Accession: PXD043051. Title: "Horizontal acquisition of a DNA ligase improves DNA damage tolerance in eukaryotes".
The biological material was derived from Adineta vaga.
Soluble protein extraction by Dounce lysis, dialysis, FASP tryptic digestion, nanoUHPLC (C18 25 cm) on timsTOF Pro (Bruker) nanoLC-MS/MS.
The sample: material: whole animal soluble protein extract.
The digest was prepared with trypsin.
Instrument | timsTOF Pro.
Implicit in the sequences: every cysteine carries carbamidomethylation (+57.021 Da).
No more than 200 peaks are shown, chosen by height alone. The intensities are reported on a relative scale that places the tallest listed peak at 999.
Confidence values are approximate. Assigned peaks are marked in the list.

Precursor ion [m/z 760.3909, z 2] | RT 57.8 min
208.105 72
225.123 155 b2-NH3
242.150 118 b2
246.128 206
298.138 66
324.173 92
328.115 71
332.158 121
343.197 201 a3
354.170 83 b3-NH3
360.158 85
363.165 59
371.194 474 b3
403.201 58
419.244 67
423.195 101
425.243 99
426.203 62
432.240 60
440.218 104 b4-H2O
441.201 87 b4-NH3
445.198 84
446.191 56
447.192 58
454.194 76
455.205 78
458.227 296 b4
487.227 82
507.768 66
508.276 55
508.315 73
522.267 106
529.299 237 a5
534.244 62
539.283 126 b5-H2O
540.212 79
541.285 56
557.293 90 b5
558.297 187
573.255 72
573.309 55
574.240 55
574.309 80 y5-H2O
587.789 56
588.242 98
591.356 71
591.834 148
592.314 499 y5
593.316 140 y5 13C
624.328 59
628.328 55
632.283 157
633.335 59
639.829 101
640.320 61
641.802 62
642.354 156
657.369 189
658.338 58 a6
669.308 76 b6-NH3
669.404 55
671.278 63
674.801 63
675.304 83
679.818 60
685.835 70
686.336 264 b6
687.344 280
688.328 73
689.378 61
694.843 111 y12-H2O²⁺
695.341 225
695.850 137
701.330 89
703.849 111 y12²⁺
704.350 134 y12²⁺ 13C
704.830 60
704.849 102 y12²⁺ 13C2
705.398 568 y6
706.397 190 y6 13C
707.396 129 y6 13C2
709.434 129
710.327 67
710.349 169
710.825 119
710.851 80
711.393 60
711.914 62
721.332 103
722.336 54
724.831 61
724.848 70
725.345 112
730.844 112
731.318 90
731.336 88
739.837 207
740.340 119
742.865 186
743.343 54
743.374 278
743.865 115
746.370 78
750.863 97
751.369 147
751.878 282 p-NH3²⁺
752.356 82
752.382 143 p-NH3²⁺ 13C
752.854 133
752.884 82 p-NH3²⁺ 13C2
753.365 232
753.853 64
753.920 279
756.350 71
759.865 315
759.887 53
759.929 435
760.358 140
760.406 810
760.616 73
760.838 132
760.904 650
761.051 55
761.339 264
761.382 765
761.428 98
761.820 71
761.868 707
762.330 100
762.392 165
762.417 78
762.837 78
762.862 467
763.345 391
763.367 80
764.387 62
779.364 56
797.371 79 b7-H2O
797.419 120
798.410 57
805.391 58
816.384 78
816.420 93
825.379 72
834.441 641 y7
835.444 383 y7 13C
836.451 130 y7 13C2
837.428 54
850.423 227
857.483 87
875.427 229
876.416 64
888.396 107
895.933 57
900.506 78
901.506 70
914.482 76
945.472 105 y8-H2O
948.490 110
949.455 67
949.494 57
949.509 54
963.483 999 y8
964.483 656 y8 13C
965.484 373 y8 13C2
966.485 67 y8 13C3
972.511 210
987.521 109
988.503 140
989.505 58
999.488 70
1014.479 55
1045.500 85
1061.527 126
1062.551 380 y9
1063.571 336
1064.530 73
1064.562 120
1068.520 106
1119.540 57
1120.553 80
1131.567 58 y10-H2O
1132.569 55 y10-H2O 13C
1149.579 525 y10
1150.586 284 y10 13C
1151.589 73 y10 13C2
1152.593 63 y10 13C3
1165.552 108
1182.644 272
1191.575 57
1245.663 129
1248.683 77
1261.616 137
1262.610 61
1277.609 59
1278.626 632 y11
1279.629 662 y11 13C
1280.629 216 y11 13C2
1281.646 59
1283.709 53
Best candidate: LQESVEELNSIMK
Match confidence: 99%
Modified residues: none
Formula: C64H110N16O24S
Share of listed intensity explained: 37%
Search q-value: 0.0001
Measured neutral mass: 1518.767 Da
Residues the ladder does not order: N9-K13